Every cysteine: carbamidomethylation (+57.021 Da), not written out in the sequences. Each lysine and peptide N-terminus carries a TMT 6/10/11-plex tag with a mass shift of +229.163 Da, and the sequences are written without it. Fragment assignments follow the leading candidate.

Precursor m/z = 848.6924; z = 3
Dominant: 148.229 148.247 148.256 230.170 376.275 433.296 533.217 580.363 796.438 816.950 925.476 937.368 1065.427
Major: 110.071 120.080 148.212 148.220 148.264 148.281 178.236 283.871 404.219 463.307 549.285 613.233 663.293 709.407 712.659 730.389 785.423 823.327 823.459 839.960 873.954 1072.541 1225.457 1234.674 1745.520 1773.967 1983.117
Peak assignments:
- y1 +K, 376.275
- y2 +G, 433.296
- y3 +F, 580.363
- y4 +E, 709.407
- y5 +S, 796.438
- y6 +E, 925.476
- y7 +F, 1072.541
- b4, 663.293
- b5 +C, 823.327
- b6 +N, 937.368
- b7 +Q, 1065.427
- b8 +C, 1225.457
- F immonium, 120.080
- intact tag, 230.170
Candidate peptides:
- GECSCNQCSCFESEFGK, 0.99
Mods: only the fixed ones; Formula: C97[13C]8H160N26[15N]2O37S4; Monoisotopic mass: 2543.0591 Da; Share of listed intensity explained: 47%; Backbone bonds with an ion: 12 of 16; Species: Felis catus; Observed mass: 2543.055 Da; Order not fixed by the main ion series: G1-S4, S9-C10

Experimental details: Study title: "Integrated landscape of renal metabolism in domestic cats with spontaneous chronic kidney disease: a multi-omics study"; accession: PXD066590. The origin of the sample is Felis catus. Conditions of this sample: material: kidney cortex. Protein digestion was performed with trypsin. Instrument = Orbitrap Fusion Lumos.